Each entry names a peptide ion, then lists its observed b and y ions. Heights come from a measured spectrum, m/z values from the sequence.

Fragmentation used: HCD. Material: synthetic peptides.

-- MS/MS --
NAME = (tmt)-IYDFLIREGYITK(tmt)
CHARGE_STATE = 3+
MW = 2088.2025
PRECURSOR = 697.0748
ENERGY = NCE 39
# Product m/z,abundance (%),annotation
994.581,8,b6
939.535,16,y6
881.497,34,b5
873.985,33,y12++
857.474,4,b12++
810.492,20,y5
806.950,5,b11++
792.453,11,y11++
768.413,32,b4
753.471,8,y4
750.408,6,b10++
734.940,100,y10++
661.406,5,y9++
640.366,7,b8++
621.345,85,b3
604.864,5,y8++
590.407,26,y3
575.845,16,b7++
548.322,7,y7++
506.318,9,b2
477.323,53,y2
376.276,44,y1
343.254,41,b1

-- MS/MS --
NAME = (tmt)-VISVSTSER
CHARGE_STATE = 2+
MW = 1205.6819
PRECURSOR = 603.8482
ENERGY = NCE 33
# Product m/z,abundance (%),annotation
1032.578,20,b8
903.535,10,b7
878.458,75,y8
816.503,14,b6
765.374,41,y7
715.455,24,b5
678.342,10,y6
628.423,27,b4
579.273,13,y5
529.355,25,b3
492.241,4,y4
442.323,36,b2
391.194,4,y3
329.239,80,b1
304.162,6,y2
175.119,100,y1

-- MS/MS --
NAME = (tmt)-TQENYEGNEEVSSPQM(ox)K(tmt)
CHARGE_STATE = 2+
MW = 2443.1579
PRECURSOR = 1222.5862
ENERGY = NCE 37
# Product m/z,abundance (%),annotation
1696.750,9,b13
1609.718,16,b12
1522.686,24,b11
1423.617,55,b10
1294.575,36,b9
1165.532,38,b8
1051.489,27,b7
1021.555,2,y7
994.468,76,b6
993.452,4,y15++
922.487,9,y6
865.425,56,b5
835.455,5,y5
748.422,25,y4
702.362,100,b4
651.370,4,y3
588.319,76,b3
523.311,9,y2
376.276,69,y1
331.218,56,b1

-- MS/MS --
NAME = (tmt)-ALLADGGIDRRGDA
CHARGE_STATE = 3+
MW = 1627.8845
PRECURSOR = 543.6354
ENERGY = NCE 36
# Product m/z,abundance (%),annotation
1055.593,8,b9
916.460,3,y9
827.482,7,b7
713.440,54,b5
664.849,4,y13++
598.413,13,b4
574.306,4,y5
527.375,31,b3
516.247,3,y10++
458.733,100,y9++
418.204,2,y4
414.291,29,b2
401.712,2,y7++
301.207,10,b1
287.656,45,y5++

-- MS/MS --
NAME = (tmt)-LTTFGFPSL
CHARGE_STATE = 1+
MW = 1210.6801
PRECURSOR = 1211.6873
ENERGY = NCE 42
# Product m/z,abundance (%),annotation
749.440,21,b5
692.418,19,b4
545.350,48,b3
444.302,71,b2
343.254,100,b1
316.187,14,y3
219.134,10,y2
132.102,2,y1

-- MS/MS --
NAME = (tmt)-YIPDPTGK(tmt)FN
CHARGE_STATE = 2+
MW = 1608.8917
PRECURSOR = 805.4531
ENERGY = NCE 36
# Product m/z,abundance (%),annotation
1217.673,8,y9
1104.589,53,y8
1007.536,5,y7
973.519,4,b7
916.498,1,b6
892.509,95,y6
795.456,4,y5
739.426,6,b9++
718.397,64,b4
694.409,10,y4
665.892,8,b8++
637.387,4,y3
609.340,1,y9++
603.370,1,b3
552.798,2,y8++
506.318,70,b2
446.758,4,y6++
393.234,100,b1

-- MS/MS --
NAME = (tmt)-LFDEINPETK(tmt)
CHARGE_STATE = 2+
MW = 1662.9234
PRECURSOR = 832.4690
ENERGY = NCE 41
# Product m/z,abundance (%),annotation
1321.684,2,y9
1187.615,2,b8
1174.615,1,y8
1059.588,4,y7
1058.572,1,b7
961.519,21,b6
930.546,4,y6
847.476,18,b5
817.462,17,y5
734.392,72,b4
703.419,67,y4
606.366,23,y3
605.350,100,b3
490.323,18,b2
477.323,38,y2
376.276,31,y1
343.254,52,b1

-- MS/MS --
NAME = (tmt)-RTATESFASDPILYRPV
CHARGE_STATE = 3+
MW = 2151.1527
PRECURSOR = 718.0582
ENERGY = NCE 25
# Product m/z,abundance (%),annotation
1295.643,4,b10
1130.620,2,y10
1093.584,1,b8
1059.583,4,y9
972.551,3,y8
969.518,1,b15++
891.467,1,b14++
857.524,38,y7
809.936,4,b13++
760.472,2,y6
753.393,6,b12++
696.852,5,b11++
648.325,100,b10++
647.388,8,y5
590.812,7,b9++
547.296,15,b8++
534.303,5,y4
511.777,7,b7++
486.779,1,y8++
438.243,2,b6++
429.266,12,y7++
394.727,5,b5++
371.240,2,y3
215.139,3,y2

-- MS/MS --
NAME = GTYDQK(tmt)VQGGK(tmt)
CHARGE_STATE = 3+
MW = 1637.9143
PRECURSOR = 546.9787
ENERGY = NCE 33
# Product m/z,abundance (%),annotation
1021.552,3,b7
922.483,3,b6
740.930,9,y9++
717.446,19,y5
659.398,22,y8++
618.377,53,y4
601.885,19,y7++
537.855,22,y6++
511.279,6,b7++
490.319,100,y3
461.745,12,b6++
437.167,6,b4
433.297,9,y2
376.276,25,y1
159.076,3,b2

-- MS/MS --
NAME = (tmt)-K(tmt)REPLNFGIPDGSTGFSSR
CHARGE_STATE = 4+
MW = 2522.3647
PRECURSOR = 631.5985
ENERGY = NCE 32
# Product m/z,abundance (%),annotation
1010.454,27,y10
935.533,1,b13++
913.401,20,y9
892.017,2,b12++
863.506,2,b11++
798.374,15,y8
757.466,58,b9++
741.353,4,y7
700.924,100,b8++
672.414,4,b7++
654.321,7,y6
598.879,4,b6++
576.007,2,b11+++
553.273,11,y5
505.731,59,y10++
505.313,11,b9+++
496.251,2,y4
467.619,38,b8+++
448.612,4,b7+++
436.790,1,b3++
399.589,1,b6+++
349.183,3,y3
175.119,2,y1